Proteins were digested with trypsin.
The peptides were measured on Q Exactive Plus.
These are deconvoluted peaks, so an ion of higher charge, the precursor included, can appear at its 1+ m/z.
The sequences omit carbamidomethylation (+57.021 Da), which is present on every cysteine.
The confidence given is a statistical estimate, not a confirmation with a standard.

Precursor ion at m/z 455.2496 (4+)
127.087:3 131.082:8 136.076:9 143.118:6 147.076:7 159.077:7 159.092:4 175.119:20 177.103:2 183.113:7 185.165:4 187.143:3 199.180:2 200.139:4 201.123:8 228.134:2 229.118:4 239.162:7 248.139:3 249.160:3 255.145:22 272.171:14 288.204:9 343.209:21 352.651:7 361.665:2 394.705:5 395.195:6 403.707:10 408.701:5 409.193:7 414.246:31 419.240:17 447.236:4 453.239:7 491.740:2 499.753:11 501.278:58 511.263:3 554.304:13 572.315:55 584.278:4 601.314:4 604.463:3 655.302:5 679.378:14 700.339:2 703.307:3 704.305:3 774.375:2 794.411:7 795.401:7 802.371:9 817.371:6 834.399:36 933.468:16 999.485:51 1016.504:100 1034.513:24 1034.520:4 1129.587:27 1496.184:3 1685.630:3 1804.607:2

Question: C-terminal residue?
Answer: Arginine, written R.

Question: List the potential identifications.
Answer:
  QGHHFNLVTLVASAAPR, probability 0.99

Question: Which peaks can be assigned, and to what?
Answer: internal AS-CO 131.082; internal AS 159.077; y1 175.119; internal VT-H2O 183.113; internal NL-CO 200.139; internal VT 201.123; internal NL 228.134; y2-NH3 255.145; y2 272.171; y3 343.209; b6-NH3++ 352.651; b7-H2O++ 408.701; b7-NH3++ 409.193; y4 414.246; y5 501.278; y6-H2O 554.304; y6 572.315; b6-H2O 703.307; b7-NH3 817.371; b7 834.399; b8 933.468; b9-H2O 1016.504; b9 1034.520; b10-H2O 1129.587

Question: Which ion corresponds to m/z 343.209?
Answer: The peak at m/z 343.209 comes from y3, that is, the last 3 residues (APR), charge 1+.

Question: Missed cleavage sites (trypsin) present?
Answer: No missed cleavages.

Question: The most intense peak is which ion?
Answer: The annotation at m/z 1016.504 is b9-H2O, which stands for the first 9 residues (QGHHFNLVT), charge 1+ after loss of water.

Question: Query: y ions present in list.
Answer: y1, y2, y3, y4, y5 and y6.